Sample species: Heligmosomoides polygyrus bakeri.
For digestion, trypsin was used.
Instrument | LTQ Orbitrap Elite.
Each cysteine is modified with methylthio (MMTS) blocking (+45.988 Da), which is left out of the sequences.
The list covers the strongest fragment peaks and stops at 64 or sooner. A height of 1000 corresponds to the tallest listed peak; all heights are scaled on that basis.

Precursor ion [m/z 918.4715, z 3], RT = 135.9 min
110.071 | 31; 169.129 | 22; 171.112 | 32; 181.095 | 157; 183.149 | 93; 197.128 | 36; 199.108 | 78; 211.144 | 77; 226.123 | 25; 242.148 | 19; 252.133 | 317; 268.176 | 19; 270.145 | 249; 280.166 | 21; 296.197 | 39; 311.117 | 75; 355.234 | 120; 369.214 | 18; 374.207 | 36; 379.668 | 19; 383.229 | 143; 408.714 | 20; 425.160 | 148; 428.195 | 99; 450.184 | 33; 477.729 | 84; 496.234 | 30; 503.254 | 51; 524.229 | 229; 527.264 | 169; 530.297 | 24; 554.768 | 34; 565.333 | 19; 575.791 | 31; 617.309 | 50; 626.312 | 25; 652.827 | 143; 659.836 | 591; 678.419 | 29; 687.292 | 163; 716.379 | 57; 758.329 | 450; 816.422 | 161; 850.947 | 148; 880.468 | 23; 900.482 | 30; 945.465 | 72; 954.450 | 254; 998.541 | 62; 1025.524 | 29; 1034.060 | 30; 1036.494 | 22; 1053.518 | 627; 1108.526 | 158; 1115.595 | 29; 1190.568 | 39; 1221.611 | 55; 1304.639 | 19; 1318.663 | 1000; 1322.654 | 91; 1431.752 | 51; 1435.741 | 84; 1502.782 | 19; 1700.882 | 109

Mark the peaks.
110.071 immonium H; 171.112 internal PT-CO; 183.149 internal IP-CO; 197.128 internal PV; 199.108 internal PT; 211.144 internal IP; 252.133 internal PTA-H2O; 270.145 internal PTA; 296.197 internal PVV; 311.117 b(2); 369.214 internal VPTA; 374.207 internal PIY; 379.668 b(6)^2+; 383.229 internal PTAI; 408.714 y(7)^2+; 425.160 b(3); 428.195 b(7)^2+; 450.184 y(4); 477.729 b(8)^2+; 496.234 a(4); 503.254 internal PIYE; 524.229 b(4); 527.264 b(9)^2+; 554.768 y(9)^2+; 565.333 internal PVVPTA; 575.791 b(10)^2+; 617.309 b(11)-H2O^2+; 626.312 b(11)^2+; 652.827 b(12)-H2O^2+; 659.836 y(11)^2+; 687.292 b(5); 716.379 y(12)^2+; 758.329 b(6); 816.422 y(7); 850.947 y(15)^2+; 900.482 y(16)^2+; 945.465 y(8); 954.450 b(8); 998.541 y(18)^2+; 1025.524 a(9); 1034.060 y(19)^2+; 1036.494 b(9)-NH3; 1053.518 b(9); 1108.526 y(9); 1115.595 y(20)^2+; 1221.611 y(10); 1304.639 b(12)-H2O; 1318.663 y(11); 1322.654 b(12); 1431.752 y(12); 1435.741 b(13); 1502.782 y(13); 1700.882 y(15)

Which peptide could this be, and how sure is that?
(ac)-MHNVYAPVVPTAIPIYEPLRPGCK
Match confidence: firm

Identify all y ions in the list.
y4, y7, y8, y9, y10, y11, y12, y13, y15, y16, y18, y19 and y20.